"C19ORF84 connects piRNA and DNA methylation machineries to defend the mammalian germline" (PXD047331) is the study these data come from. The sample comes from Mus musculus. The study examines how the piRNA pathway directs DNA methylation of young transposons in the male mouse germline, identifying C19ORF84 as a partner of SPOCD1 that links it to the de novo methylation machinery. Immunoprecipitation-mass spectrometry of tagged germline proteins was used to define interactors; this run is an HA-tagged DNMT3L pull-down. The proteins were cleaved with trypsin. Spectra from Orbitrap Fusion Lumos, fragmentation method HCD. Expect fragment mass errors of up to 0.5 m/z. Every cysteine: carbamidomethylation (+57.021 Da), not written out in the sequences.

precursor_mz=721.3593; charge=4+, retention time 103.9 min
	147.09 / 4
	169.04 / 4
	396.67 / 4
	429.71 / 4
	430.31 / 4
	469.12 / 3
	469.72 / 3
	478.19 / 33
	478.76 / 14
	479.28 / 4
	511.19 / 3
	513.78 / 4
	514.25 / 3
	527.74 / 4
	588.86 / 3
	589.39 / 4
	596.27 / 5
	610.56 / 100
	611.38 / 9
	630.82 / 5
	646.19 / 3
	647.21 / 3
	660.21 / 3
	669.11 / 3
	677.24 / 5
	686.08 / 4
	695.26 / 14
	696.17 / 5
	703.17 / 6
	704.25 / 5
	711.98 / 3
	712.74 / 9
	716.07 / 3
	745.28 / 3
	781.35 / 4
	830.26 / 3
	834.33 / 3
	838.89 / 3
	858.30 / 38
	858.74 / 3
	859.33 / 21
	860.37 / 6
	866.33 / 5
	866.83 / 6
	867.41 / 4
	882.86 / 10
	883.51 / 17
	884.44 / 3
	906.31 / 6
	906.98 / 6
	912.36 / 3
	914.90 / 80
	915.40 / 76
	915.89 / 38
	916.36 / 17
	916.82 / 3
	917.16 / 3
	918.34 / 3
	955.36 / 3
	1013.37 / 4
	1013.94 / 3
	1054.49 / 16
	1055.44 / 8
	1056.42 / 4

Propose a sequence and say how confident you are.
- SNASHVVYPVPGNLEEEEWVRPVM(+15.99)K (0.99)

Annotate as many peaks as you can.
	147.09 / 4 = y1
	169.04 / 4 = ?
	396.67 / 4 = ?
	429.71 / 4 = ?
	430.31 / 4 = ?
	469.12 / 3 = ?
	469.72 / 3 = ?
	478.19 / 33 = b9++
	478.76 / 14 = ?
	479.28 / 4 = ?
	511.19 / 3 = ?
	513.78 / 4 = ?
	514.25 / 3 = ?
	527.74 / 4 = ?
	588.86 / 3 = ?
	589.39 / 4 = ?
	596.27 / 5 = b6
	610.56 / 100 = y15+++
	611.38 / 9 = ?
	630.82 / 5 = ?
	646.19 / 3 = y5
	647.21 / 3 = ?
	660.21 / 3 = ?
	669.11 / 3 = ?
	677.24 / 5 = b7-H2O
	686.08 / 4 = ?
	695.26 / 14 = b7
	696.17 / 5 = b7 isotope
	703.17 / 6 = ?
	704.25 / 5 = ?
	711.98 / 3 = ?
	712.74 / 9 = ?
	716.07 / 3 = ?
	745.28 / 3 = y6
	781.35 / 4 = ?
	830.26 / 3 = ?
	834.33 / 3 = ?
	838.89 / 3 = ?
	858.30 / 38 = b8
	858.74 / 3 = ?
	859.33 / 21 = ?
	860.37 / 6 = ?
	866.33 / 5 = y14++
	866.83 / 6 = ?
	867.41 / 4 = ?
	882.86 / 10 = ?
	883.51 / 17 = ?
	884.44 / 3 = ?
	906.31 / 6 = ?
	906.98 / 6 = ?
	912.36 / 3 = ?
	914.90 / 80 = y15++
	915.40 / 76 = ?
	915.89 / 38 = ?
	916.36 / 17 = ?
	916.82 / 3 = ?
	917.16 / 3 = ?
	918.34 / 3 = ?
	955.36 / 3 = b9
	1013.37 / 4 = ?
	1013.94 / 3 = ?
	1054.49 / 16 = b10
	1055.44 / 8 = b10 isotope
	1056.42 / 4 = ?